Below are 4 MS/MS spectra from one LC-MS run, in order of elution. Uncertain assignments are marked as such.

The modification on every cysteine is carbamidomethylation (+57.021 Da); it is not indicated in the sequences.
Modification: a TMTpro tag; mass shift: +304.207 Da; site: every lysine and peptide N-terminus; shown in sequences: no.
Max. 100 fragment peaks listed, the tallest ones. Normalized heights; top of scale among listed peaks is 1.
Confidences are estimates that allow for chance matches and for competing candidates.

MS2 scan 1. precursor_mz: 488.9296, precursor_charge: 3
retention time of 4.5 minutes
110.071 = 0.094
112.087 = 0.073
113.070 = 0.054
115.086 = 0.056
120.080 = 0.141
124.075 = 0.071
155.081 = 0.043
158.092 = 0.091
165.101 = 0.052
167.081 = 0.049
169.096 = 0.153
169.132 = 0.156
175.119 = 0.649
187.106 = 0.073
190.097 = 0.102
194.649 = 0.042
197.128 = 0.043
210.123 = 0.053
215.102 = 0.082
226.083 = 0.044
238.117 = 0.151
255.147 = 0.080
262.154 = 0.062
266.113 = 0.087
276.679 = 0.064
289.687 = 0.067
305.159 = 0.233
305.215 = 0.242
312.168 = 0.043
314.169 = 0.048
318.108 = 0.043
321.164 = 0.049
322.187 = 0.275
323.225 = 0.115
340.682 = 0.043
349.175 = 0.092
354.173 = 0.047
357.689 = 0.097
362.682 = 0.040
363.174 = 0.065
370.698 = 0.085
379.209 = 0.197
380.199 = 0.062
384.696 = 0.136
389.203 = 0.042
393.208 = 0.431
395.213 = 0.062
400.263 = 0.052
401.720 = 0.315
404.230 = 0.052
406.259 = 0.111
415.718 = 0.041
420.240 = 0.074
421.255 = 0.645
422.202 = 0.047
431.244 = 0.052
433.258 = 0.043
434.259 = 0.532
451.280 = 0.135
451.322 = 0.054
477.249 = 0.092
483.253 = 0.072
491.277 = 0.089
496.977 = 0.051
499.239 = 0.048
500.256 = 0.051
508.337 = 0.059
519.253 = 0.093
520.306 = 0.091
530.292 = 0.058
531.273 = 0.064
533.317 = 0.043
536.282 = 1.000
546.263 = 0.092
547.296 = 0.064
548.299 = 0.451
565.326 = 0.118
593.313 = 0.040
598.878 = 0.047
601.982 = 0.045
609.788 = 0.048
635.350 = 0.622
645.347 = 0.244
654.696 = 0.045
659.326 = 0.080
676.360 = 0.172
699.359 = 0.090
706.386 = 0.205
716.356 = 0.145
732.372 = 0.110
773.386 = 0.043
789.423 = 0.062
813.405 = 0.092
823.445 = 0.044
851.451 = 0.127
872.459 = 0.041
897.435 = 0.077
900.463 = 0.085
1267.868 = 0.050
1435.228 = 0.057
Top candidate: unidentified

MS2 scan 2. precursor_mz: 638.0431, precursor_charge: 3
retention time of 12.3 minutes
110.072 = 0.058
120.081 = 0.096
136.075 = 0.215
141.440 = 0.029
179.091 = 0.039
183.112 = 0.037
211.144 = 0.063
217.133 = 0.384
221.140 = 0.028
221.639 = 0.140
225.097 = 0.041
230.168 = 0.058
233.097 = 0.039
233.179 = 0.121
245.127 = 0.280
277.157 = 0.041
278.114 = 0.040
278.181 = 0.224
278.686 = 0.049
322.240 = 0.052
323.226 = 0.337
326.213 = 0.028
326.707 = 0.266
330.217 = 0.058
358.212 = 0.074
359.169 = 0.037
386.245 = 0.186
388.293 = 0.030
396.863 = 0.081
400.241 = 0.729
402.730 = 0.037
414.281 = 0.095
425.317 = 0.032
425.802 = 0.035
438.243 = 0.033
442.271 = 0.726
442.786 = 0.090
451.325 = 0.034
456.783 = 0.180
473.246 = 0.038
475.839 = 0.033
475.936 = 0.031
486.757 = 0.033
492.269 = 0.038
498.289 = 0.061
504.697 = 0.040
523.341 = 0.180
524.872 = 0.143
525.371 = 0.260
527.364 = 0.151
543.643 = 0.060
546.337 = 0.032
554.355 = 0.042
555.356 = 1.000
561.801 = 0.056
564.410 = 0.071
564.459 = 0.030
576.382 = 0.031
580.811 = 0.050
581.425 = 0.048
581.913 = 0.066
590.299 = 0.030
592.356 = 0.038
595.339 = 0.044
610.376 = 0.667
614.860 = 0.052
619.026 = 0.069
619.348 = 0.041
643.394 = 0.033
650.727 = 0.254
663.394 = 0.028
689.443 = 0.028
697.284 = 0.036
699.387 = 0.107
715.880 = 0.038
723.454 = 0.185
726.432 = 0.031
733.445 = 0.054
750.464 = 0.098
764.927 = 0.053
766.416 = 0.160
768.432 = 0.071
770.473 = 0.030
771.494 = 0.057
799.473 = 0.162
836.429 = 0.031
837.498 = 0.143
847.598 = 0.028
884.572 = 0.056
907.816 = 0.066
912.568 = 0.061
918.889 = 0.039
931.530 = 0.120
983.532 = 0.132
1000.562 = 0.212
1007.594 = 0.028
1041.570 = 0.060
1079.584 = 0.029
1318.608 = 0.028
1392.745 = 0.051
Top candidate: unidentified

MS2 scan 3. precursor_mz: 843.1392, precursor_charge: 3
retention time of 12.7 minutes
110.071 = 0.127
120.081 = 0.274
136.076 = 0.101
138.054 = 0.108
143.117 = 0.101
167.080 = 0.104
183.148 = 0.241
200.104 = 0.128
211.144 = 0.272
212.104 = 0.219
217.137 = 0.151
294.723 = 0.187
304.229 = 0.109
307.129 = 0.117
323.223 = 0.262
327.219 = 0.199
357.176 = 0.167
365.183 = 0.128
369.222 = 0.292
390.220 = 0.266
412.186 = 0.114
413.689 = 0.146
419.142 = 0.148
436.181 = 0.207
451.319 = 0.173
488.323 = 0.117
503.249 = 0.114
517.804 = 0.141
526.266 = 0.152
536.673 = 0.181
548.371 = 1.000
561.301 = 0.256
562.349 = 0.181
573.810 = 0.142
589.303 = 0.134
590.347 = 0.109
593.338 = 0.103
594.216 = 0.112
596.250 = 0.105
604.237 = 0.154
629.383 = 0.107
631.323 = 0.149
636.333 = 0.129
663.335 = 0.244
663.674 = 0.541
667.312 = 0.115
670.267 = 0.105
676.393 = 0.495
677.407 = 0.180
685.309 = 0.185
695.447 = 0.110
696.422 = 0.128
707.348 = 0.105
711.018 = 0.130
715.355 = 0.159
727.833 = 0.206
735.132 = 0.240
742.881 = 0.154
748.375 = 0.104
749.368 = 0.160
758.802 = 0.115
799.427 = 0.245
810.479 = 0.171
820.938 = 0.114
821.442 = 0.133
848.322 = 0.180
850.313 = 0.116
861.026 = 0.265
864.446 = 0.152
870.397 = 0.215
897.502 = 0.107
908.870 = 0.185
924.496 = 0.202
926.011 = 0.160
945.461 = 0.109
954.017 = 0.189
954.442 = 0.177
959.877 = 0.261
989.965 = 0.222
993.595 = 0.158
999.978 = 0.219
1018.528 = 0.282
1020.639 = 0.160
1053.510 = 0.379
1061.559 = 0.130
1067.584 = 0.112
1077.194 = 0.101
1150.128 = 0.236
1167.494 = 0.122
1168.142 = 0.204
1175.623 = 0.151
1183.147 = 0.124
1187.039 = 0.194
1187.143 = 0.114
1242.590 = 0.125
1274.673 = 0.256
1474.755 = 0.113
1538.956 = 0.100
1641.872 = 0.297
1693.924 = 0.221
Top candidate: unassigned

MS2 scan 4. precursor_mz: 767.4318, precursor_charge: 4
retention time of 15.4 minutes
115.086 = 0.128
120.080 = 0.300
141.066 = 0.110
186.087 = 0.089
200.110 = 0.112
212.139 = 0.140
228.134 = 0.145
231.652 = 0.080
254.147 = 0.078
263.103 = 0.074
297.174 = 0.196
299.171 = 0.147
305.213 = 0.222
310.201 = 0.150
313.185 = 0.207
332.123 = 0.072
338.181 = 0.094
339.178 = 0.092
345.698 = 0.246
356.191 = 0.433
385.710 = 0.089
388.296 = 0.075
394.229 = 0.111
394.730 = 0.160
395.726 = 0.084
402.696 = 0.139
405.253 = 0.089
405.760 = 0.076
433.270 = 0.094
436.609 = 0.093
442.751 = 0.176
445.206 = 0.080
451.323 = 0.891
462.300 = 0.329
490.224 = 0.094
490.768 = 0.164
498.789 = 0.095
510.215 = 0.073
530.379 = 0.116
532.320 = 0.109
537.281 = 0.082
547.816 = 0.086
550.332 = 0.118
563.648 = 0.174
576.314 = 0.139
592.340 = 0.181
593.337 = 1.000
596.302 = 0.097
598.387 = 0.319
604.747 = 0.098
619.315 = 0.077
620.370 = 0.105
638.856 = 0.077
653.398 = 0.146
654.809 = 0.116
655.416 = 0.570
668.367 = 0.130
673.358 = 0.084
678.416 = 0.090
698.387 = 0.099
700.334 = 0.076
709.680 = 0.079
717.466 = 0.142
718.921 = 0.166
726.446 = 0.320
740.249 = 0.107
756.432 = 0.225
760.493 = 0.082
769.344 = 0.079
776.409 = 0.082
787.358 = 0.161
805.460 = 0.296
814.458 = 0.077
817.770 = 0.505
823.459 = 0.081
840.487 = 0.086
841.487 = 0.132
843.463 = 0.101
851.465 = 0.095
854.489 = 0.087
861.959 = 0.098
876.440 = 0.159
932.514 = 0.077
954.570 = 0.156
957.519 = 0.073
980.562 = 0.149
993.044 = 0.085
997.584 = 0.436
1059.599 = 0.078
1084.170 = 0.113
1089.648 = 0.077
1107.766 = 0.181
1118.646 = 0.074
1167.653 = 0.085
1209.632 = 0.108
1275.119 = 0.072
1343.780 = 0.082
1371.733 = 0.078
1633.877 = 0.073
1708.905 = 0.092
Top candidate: unassigned

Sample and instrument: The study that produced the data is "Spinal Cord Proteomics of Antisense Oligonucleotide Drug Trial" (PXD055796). The sample analysed here came from Homo sapiens. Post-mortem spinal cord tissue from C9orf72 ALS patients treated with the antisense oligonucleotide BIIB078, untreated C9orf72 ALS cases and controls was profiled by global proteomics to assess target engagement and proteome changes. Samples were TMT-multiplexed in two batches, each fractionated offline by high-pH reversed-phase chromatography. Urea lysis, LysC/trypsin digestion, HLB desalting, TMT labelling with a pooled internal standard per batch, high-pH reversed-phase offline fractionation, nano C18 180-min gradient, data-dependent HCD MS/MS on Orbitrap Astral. Experimental condition: run type: fraction series; material: spinal cord tissue; extract: high-pH reversed-phase peptide fraction; fraction: 55. The enzyme used for digestion was trypsin. Note that the data were acquired on Orbitrap Astral with HCD fragmentation.